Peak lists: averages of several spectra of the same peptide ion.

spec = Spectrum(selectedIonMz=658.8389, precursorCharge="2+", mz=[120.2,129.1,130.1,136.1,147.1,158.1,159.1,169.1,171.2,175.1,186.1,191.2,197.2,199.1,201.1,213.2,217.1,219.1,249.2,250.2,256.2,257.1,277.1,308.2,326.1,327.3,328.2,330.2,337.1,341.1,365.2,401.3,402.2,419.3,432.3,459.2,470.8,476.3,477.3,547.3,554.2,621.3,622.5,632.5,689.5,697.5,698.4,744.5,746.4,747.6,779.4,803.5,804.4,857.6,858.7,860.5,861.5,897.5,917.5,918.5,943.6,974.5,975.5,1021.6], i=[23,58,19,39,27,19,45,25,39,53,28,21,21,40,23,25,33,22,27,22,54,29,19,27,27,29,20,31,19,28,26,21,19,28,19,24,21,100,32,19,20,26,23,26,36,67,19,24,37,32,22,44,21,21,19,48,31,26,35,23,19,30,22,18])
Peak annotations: {"120.2": "imm(F)", "158.1": "y(1)-NH3", "175.1": "y(1)", "401.3": "y(3)-H2O", "419.3": "y(3)", "459.2": "y(11)²⁺ or y(4)-NH3", "476.3": "y(4)", "477.3": "y(4) iso1", "554.2": "b(7)-NH3", "632.5": "y(6)", "689.5": "y(7)", "746.4": "y(8)", "803.5": "y(9)", "804.4": "y(9) iso1", "860.5": "y(10)", "861.5": "y(10) iso1", "917.5": "y(11)", "918.5": "y(11) iso1", "974.5": "y(12)", "975.5": "y(12) iso1"}
Possible peptides:
- QLTGGGGGGGVGPFR (prob. 0.99)
Elemental formula: C56H89N19O18; Theoretical neutral mass: 1315.6633 Da; Intensity explained: 36%

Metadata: The sample originates from Zea mays. MS/MS fragmentation: HCD. Low-resolution MS/MS; allow 0.5 m/z on fragment masses.